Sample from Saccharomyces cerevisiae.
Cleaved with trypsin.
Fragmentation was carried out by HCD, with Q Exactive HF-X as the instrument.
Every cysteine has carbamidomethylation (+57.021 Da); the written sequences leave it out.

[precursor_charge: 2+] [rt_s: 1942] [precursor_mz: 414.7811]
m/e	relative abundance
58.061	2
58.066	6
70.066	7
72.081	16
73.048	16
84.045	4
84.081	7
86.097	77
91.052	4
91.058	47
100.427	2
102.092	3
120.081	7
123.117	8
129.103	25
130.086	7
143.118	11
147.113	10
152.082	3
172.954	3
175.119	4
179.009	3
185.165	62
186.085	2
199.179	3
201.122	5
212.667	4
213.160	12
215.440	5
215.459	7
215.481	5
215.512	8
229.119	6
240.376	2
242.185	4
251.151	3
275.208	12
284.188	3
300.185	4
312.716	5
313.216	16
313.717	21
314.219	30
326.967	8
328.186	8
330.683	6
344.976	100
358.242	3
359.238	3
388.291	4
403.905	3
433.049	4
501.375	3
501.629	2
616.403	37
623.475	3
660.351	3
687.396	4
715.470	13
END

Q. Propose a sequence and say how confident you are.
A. LVDLIKK
Conf.: 98%

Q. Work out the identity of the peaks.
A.
mz,ion
72.081,V immonium
84.081,K-NH3 immonium
86.097,L/I immonium
129.103,y1-H2O
130.086,y1-NH3
147.113,y1
185.165,a2
213.160,b2
275.208,y2
328.186,b3
358.242,y6^2
388.291,y3
501.375,y4
616.403,y5
715.470,y6